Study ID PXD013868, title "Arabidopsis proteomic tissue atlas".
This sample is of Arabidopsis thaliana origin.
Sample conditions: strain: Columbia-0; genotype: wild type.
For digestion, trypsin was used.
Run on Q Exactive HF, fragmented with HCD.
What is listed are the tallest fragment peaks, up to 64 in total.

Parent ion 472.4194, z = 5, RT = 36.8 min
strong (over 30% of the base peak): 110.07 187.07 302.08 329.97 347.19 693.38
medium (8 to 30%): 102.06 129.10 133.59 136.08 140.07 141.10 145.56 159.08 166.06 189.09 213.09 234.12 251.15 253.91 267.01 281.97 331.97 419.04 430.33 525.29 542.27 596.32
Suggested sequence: ETGETSESDNHIDIHPAVNHR
Confidence: 0.60
Competing matches: -
Measured neutral mass: 2357.061 Da
Annotated peaks:
a1: 102.06
H immonium: 110.07
internal-TG: 159.08
internal-GE: 187.07
internal-TS: 189.09
b2-H2O: 213.09
internal-HI: 251.15
y6++: 347.19
y4: 525.29
y14+++: 542.27
y5: 596.32
y6: 693.38